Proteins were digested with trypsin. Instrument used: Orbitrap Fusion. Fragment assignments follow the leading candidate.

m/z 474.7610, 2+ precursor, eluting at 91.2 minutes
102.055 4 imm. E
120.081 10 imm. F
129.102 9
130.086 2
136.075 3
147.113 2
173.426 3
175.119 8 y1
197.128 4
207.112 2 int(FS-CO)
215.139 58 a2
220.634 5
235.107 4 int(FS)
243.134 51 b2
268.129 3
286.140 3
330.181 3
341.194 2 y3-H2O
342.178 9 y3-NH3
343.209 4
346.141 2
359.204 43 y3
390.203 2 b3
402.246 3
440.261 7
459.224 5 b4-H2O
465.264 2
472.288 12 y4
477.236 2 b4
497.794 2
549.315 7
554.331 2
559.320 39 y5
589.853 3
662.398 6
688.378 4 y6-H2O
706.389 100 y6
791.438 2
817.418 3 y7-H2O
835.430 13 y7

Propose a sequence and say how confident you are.
LEFSIPSR, 99%

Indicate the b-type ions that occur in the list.
b2, b3 and b4.